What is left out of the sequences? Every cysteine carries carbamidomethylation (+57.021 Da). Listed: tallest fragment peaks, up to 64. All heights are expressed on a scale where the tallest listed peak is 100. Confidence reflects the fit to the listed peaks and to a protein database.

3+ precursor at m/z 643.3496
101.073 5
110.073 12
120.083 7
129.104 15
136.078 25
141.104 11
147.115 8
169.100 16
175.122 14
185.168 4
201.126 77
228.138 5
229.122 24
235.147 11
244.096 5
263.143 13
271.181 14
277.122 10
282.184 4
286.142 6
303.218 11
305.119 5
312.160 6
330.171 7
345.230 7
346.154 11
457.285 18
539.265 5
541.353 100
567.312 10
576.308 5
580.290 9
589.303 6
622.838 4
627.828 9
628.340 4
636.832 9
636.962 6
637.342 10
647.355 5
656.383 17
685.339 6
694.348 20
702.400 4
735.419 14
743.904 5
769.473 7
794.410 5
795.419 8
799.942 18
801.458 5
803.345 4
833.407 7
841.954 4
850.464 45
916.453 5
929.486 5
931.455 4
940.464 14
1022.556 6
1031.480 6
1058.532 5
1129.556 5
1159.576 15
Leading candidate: DLTETAREDKLDPVIGR, probability 99%
Modifications: none
Theoretical neutral mass: 1927.0011 Da
Explained intensity: 59%
Cleavages seen: 10 of 16
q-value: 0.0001
Observed mass: 1927.027 Da
Interpreted peaks:
175.12,y1
201.13,a2
229.12,b2
271.18,y5^2+
312.16,b3-H2O
330.17,b3
345.23,y3
541.35,y5
567.31,y15^3+
580.29,b10^2+
627.83,b11-H2O^2+
636.83,b11^2+
637.34,precursor-H2O^3+
656.38,y6
685.34,b12-H2O^2+
694.35,b12^2+
735.42,y13^2+
769.47,y7
799.94,y14^2+
841.95,y15-NH3^2+
850.46,y15^2+
916.45,b8
1031.48,b9
1159.58,b10

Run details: The proteins underwent trypsin digestion. Measured on Q Exactive HF-X (HCD).